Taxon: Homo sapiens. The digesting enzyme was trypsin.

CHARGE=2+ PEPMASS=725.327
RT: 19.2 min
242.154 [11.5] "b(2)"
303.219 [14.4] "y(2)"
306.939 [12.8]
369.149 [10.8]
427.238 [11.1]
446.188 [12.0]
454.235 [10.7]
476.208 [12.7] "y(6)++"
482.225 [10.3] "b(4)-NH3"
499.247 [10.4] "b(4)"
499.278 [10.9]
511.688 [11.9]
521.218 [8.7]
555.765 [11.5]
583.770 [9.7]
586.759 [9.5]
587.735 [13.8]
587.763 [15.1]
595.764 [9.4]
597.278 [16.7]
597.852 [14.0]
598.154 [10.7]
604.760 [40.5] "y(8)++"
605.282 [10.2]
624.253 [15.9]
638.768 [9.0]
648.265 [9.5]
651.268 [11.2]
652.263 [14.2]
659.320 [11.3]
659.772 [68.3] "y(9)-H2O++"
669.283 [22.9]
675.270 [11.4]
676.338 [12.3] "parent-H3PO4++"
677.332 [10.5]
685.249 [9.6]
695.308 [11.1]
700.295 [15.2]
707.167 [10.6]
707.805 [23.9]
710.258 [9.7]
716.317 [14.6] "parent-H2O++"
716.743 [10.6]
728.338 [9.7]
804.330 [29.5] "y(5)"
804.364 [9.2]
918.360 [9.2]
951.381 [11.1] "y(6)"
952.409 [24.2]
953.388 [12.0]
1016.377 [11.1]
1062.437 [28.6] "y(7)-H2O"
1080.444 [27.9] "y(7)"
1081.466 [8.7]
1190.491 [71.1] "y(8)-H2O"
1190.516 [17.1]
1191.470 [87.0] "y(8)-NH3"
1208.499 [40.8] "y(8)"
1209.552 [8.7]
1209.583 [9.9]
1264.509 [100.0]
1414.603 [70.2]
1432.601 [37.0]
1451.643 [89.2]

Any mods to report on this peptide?
Yes, this peptide carries phosphorylation on Y6.

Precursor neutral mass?
A neutral mass of 1448.639 Da follows from (m/z − 1.00728) × 2.

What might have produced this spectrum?
- LQQEFY[Phospho]EEKR: near certain

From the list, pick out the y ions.
y2, y5, y6, y7 and y8.

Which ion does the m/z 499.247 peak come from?
The signal at m/z 499.247 is annotated b(4): the first 4 residues (LQQE), charge 1+.

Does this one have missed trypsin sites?
1 (after K9).